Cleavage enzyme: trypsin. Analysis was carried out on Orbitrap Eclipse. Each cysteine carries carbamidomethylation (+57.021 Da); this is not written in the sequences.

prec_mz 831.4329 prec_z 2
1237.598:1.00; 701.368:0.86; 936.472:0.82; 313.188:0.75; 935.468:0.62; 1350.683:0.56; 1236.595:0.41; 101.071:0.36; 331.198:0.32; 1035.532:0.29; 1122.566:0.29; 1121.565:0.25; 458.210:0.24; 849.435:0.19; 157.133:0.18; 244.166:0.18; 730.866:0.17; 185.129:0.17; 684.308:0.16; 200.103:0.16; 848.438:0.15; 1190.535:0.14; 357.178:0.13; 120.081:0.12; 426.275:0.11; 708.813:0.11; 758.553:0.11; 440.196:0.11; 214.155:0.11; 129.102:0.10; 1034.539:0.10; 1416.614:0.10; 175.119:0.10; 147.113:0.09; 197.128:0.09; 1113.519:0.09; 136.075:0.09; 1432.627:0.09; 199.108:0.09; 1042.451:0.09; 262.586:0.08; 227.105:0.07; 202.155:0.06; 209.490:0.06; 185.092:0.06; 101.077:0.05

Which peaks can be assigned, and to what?
147.113	y1
244.166	y2
331.198	y3
701.368	y6
848.438	y7
935.468	y8
1034.539	y9
1121.565	y10
1236.595	y11
185.129	b2
313.188	b3
426.275	b4
129.102	y1-H2O
730.866	y13-NH3++
157.133	a2
185.092	int. SP
200.103	int. AQ
357.178	int. QID
458.210	int. PCIS
101.071	immonium Q
120.081	immonium F
1122.566	y10 isotope

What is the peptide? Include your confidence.
1. LAQIDSVSFPCISPK (99%)

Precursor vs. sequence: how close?
Theory gives m/z 831.4320; the error is then +1.1 ppm.

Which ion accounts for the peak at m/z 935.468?
m/z 935.468, ion y8, the last 8 residues (SFPCISPK), charge 1+.